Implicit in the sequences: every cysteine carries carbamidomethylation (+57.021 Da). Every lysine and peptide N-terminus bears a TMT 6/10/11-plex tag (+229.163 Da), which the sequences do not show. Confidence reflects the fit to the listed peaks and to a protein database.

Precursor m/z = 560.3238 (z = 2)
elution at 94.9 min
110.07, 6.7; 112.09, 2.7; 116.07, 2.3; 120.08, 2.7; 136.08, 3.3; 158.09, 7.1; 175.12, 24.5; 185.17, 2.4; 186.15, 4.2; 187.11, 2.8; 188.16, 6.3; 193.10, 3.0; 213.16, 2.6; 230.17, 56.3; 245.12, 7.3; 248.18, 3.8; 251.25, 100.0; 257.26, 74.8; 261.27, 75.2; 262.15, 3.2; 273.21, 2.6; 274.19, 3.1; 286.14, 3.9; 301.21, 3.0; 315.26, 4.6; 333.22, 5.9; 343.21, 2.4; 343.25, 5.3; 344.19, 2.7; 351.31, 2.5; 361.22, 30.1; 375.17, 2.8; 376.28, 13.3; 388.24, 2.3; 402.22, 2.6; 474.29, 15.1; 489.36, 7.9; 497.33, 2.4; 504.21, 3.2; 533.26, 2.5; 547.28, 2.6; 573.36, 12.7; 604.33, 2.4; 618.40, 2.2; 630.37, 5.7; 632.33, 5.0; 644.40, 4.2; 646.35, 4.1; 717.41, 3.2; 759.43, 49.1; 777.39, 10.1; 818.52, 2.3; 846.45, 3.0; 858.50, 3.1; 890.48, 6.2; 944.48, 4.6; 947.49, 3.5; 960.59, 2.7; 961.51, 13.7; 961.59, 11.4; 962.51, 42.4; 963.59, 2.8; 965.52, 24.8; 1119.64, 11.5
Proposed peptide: IMVADVSR
Reliability: 60%
Also possible: MIVADVSR, 15%
These differ by one swap of neighbours.
Fragment annotation under the best match: 112.09 [imm(R-NH3)]; 158.09 [y1-NH3+]; 175.12 [y1+]; 230.17 [tag ion]; 245.12 [y2-NH3+]; 262.15 [y2+]; 286.14 [VAD internal]; 315.26 [a1+]; 343.21 [y3-H2O+]; 343.25 [b1+]; 344.19 [y3-NH3+]; 361.22 [y3+]; 474.29 [b2+]; 547.28 [y5+]; 573.36 [b3+]; 644.40 [b4+]; 646.35 [y6+]; 759.43 [b5+]; 777.39 [y7+]; 858.50 [b6+]; 1119.64 [prec+]

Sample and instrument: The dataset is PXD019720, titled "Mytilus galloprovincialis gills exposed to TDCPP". Taxonomy: Mytilus galloprovincialis. Mediterranean mussels were exposed for 7 and 28 days to seawater (control), an acetone solvent control, or 10 µg/L of the flame retardant TDCPP, and their gill proteomes were compared. Gill protein pools from the six treatments were labelled with TMT 6-plex, with one pool per treatment in each of three multiplexed experiments. Each experiment was split into eight high-pH reversed-phase fractions. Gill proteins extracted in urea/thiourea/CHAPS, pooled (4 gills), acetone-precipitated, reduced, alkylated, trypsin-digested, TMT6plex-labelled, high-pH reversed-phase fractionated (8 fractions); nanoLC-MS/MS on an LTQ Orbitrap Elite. Sample details: run type: fraction series; material: gills; mixed conditions: control, solvent control (acetone) and TDCPP 10 µg/L at 7 and 28 days; extract: high pH reversed-phase peptide fraction; fraction: fraction 5. enzyme=trypsin. Analysis was carried out on LTQ Orbitrap Elite.